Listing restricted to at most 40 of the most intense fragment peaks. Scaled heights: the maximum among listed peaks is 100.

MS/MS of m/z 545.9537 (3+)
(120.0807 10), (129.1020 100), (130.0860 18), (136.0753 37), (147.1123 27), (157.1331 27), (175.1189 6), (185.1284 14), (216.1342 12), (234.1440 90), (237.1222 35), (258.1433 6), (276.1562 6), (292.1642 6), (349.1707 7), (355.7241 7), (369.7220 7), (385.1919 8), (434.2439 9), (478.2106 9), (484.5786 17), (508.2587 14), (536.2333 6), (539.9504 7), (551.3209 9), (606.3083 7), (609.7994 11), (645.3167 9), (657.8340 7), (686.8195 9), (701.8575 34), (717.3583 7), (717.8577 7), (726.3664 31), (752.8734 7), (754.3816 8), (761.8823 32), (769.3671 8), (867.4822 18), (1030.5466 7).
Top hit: LAHRLFEYKEDSK (confidence 0.99)
PTMs: none
Formula: C74H114N20O22
Calculated monoisotopic mass: 1634.8417 Da
From protein: Glutathione reductase, mitochondrial (GSR, P00390)
Taxon: Homo sapiens
Observed mass: 1634.839 Da
Order taken from the database: R4-F6
Annotated peaks: {"147.1123": "y1+ +K", "234.1440": "y2+ +S", "349.1707": "y3+ +D", "478.2106": "y4+ +E", "606.3083": "y5+ +K", "769.3671": "y6+ +Y", "385.1919": "y6++", "657.8340": "y10++", "726.3664": "y11++ +H", "484.5786": "y11+++", "761.8823": "y12++ +A", "508.2587": "y12+++", "185.1284": "b2+ +LA", "369.7220": "b6++", "867.4822": "b7+ +E", "434.2439": "b7++", "1030.5466": "b8+ +Y", "701.8575": "b11++ +KED", "129.1020": "y1-H2O+", "130.0860": "y1-NH3+", "216.1342": "y2-H2O+", "717.3583": "y11-H2O++", "717.8577": "y11-NH3++", "752.8734": "y12-H2O++", "157.1331": "a2+", "539.9504": "parent-H2O+++", "258.1433": "KE internal", "292.1642": "YK internal", "536.2333": "YKED internal", "120.0807": "Imm-F", "136.0753": "Imm-Y"}

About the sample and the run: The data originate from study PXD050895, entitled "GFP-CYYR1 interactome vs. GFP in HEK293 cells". Organism(s): Homo sapiens. The sample: strain: HEK293; material: cell lysate; extract: GFP-Trap affinity pull-down. The proteins had been digested by trypsin. Acquisition details: instrument Q Exactive HF-X, fragmentation HCD.